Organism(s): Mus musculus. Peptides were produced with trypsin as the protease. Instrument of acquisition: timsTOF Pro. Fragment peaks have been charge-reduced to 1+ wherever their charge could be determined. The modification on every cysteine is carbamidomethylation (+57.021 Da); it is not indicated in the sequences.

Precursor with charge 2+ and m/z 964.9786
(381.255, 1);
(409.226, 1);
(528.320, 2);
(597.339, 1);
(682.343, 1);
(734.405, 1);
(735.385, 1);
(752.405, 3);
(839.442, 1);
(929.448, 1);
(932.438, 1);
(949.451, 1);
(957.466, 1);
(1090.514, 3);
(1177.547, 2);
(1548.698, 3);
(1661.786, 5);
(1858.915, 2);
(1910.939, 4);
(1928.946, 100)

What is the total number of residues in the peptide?
Peptide length = 17 residues.

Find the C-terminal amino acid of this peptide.
Arginine, written R.

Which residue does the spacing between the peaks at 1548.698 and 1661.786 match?
The observed gap, 113.088, agrees with the residue mass of leucine or isoleucine (L/I), 113.084.

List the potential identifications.
APVIFSHSSAYSLCPHR
Estimated probability: 0.99

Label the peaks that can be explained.
409.226: y3, 682.343: y5, 932.438: y7, 1090.514: y9, 1177.547: y10, 1548.698: y13, 1661.786: y14, 929.448: y16 2+, 381.255: b4, 528.320: b5, 752.405: b7, 839.442: b8, 597.339: b6-H2O, 734.405: b7-H2O, 1928.946: precursor

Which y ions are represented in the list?
y3, y5, y7, y9, y10, y13, y14 and y16.

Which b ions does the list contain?
b4, b5, b7 and b8.

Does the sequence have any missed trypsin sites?
No, none.